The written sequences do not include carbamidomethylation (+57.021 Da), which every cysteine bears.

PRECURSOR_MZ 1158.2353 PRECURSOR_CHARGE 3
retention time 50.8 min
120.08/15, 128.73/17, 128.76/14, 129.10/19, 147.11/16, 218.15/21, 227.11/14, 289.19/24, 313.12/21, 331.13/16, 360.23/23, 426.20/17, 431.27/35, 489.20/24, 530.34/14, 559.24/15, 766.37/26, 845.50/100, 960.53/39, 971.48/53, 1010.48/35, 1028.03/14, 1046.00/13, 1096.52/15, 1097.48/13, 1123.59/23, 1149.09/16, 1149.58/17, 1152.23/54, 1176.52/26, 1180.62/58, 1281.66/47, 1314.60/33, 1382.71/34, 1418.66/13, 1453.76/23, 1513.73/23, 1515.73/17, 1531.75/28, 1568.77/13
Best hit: ENSLDTGSKEDGGKLPEFDATTGYDPAFVAAAAK (near certain)
Formula: C151H230N38O56; Theoretical neutral mass: 3471.6318 Da; Error: +15.0 ppm; Bonds covered: 19 of 33; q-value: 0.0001; Protein's organism: Carnobacterium divergens; Neutral mass: 3471.684 Da
Peak annotations:
- 147.11: y1+
- 218.15: y2+
- 289.19: y3+
- 360.23: y4+
- 431.27: y5+
- 530.34: y6+
- 845.50: y9+
- 960.53: y10+
- 1123.59: y11+
- 1180.62: y12+
- 1281.66: y13+
- 1382.71: y14+
- 1453.76: y15+
- 1568.77: y16+
- 971.48: y19++
- 1028.03: y20++
- 1149.09: y23++
- 331.13: b3+
- 559.24: b5+
- 1176.52: b11+
- 1418.66: b14+
- 1531.75: b15+
- 766.37: b15++
- 1010.48: b19++
- 1046.00: b20++
- 1096.52: b21++
- 1314.60: b25++
- 129.10: y1-H2O+
- 313.12: b3-H2O+
- 426.20: b4-H2O+
- 1513.73: b15-H2O+
- 1152.23: p-H2O+++
- 227.11: internal PE
- 489.20: internal PEFD
- 120.08: immonium F

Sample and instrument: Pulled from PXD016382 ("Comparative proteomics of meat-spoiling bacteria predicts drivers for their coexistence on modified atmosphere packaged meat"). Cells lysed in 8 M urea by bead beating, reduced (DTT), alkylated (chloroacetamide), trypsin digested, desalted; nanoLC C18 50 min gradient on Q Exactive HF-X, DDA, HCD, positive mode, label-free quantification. Sample details: material: bacterial cells; medium: meat simulation medium; time: exponential growth phase. Proteolysis was carried out with trypsin. The instrument in this experiment was Q Exactive HF-X; ions were fragmented by HCD.